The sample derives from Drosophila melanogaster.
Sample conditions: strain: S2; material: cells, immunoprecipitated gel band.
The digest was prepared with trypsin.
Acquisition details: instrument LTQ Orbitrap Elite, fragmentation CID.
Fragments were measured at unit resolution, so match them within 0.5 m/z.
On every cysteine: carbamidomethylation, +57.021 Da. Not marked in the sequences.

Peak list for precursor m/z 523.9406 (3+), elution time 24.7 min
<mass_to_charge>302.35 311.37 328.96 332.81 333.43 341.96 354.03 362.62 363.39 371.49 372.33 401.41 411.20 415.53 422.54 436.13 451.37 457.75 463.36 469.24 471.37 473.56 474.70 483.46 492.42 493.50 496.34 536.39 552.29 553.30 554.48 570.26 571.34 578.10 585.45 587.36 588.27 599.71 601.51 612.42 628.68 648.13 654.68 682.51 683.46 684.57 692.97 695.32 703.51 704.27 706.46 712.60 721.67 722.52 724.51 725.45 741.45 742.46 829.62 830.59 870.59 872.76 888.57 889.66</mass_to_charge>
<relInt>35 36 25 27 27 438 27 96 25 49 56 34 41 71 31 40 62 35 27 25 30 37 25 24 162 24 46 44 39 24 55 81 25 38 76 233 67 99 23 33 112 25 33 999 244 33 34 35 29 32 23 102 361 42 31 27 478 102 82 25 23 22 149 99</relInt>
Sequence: KGETGNPGFPGRPGAK (confidence 99%)
Modifications: none; Chemical formula: C68H108N22O21; Bond coverage: 8 of 15; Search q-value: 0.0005; Protein match: Viking, isoform A (vkg, Q9VMV5); Position in protein: 998-1013; Species: Drosophila melanogaster; Order taken from the database: T4-N6, P7-G8, G11-R12, P13-K16
Assigned peaks: 372.33 y4 | 585.45 y6 | 682.51 y7 | 341.96 y7^2 | 829.62 y8 | 492.42 y10^2 | 628.68 y13^2 | 692.97 y14^2 | 721.67 y15^2 | 587.36 b6 | 741.45 b8 | 888.57 b9 | 599.71 b12^2 | 570.26 b6-NH3 | 712.60 b15^2 or y15-H2O^2 | 571.34 b6-NH3 M+1 | 588.27 b6 M+1 | 683.46 y7 M+1 | 742.46 b8 M+1 | 830.59 y8 M+1 | 889.66 b9 M+1